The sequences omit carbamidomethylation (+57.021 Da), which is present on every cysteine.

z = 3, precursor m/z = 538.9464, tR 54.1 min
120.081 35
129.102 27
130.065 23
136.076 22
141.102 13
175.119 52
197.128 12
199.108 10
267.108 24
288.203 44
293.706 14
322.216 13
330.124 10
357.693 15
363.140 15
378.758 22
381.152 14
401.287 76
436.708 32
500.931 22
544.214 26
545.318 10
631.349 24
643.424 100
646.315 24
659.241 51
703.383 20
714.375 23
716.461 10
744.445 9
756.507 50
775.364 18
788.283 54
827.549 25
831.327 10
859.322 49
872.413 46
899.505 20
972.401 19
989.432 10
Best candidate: HENYDEALK(+114.04)LLR
Confidence: very high
Monoisotopic mass: 1613.8162 Da; Mass error: +0.7 ppm; Matched intensity: 62%; Source protein: Pre-mRNA-splicing factor SYF1 (Xab2, Q9DCD2); Protein's organism: Mus musculus
Peaks accounted for: 136.076 immonium Y; 175.119 y1; 267.108 b2; 288.203 y2; 322.216 y4++; 330.124 b5++; 363.140 b3-H2O; 378.758 y5++; 381.152 b3; 401.287 y3; 544.214 b4; 643.424 y4; 659.241 b5; 756.507 y5; 788.283 b6; 827.549 y6; 831.327 a7; 859.322 b7; 972.401 b8

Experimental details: The sample was taken from Mus musculus. Experimental condition: material: macrophages; treatment: vehicle (PBS); extract: K-ε-GG ubiquitin remnant peptide enrichment. Enzyme used for proteolysis: trypsin. Acquired on Q Exactive with HCD.